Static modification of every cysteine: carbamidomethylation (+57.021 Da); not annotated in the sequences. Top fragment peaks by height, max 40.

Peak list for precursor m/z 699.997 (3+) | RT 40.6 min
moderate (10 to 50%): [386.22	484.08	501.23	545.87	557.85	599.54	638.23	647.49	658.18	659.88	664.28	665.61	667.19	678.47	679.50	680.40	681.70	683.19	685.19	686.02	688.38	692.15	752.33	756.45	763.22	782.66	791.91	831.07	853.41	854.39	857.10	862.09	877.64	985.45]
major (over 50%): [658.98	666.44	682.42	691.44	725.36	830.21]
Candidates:
- TGGSHGWNTSFLTNHDNPR (99%)
PTMs: none
Formula: C89H128N30O30
Theoretical neutral mass: 2096.9413 Da
Matched intensity: 30%
Residues the ladder does not order: G3-S4, G6-S10, F11-L12, N17-R19
Explained peaks: y3 +NPR (386.22); y4 +D (501.23); y5 +H (638.23); y6 +N (752.33); y7 +T (853.41); y14++ (830.21); y15+++ +H (599.54); y17+++ +GS (647.49); y18+++ +G (666.44); b10 (985.45); b16++ (857.10)

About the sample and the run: Conditions of this sample: organism: Azotobacter chroococcum; strain: NCIMB 8003; material: cells. Enzymatic digestion was performed using trypsin. Spectra from Orbitrap Fusion, fragmentation method CID. Low-resolution MS/MS; allow 0.5 m/z on fragment masses.